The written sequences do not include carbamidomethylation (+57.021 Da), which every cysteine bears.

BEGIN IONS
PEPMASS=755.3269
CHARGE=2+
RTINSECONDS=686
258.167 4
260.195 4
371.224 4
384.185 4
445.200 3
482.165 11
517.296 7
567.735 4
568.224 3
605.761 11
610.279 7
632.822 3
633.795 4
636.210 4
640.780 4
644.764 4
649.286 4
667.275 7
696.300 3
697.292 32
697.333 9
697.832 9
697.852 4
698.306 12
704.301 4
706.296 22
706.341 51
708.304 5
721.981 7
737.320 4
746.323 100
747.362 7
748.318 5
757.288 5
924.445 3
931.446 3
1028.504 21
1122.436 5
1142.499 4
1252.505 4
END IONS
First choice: EKGS[Phospho]PGQNDQELK
Assignment confidence: very likely, 90%
Formula: C58H97N18O27P; Calculated mass: 1508.6508 Da; Error: -7.7 ppm; Intensity explained: 51%; Bonds covered: 5 of 12; Residues whose order the peaks leave open: E1-K2, G3-S4, G6-D9, Q10-E11, L12-K13
Labelled peaks: y2 260.195 | y3-H2O 371.224 | b4-H3PO4 384.185 | b4 482.165 | y4 517.296 | p-H3PO4++ 706.341 | p-H2O++ 746.323 | y8 931.446 | y9 1028.504 | y11 1252.505

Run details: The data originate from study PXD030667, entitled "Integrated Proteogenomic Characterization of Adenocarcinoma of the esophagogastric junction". organism=Homo sapiens. The peptides come from proteins digested with trypsin. Acquisition was done on autoflex.